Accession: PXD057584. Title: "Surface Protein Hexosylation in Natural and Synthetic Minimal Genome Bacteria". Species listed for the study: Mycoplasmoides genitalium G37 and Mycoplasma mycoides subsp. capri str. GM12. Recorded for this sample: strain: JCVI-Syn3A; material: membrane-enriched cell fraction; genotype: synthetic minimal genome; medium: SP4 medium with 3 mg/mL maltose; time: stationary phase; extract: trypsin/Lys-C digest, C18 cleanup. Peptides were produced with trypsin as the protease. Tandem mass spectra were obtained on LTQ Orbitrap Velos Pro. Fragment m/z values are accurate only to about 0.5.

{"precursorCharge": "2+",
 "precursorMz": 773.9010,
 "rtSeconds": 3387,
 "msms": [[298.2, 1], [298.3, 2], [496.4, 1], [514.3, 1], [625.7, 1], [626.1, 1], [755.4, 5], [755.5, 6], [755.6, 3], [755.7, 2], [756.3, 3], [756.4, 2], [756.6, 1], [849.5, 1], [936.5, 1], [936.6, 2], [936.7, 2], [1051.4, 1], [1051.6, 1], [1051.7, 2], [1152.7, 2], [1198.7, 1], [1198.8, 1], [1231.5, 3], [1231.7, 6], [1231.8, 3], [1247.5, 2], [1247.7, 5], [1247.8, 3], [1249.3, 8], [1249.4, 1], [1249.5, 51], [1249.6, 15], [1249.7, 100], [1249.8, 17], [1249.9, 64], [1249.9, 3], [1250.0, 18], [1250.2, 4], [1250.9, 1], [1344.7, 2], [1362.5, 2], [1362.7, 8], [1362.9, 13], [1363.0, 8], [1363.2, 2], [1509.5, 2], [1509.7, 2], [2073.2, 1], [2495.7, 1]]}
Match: ALIPTDSSGQDLTTK, probability 0.90
Theoretical neutral mass: 1545.7886 Da | Mass error: -0.8 ppm | Matched intensity: 32% | Bond coverage: 5 of 14 | Protein match: Lipoprotein (TS59_0548, A0AAE2JSU1) | Protein positions: 426-440
Interpreted peaks: b5 496.4 | y9 936.6 | b12 1198.8 | y12-H2O 1231.7 | y12 1249.7 | y13 1362.9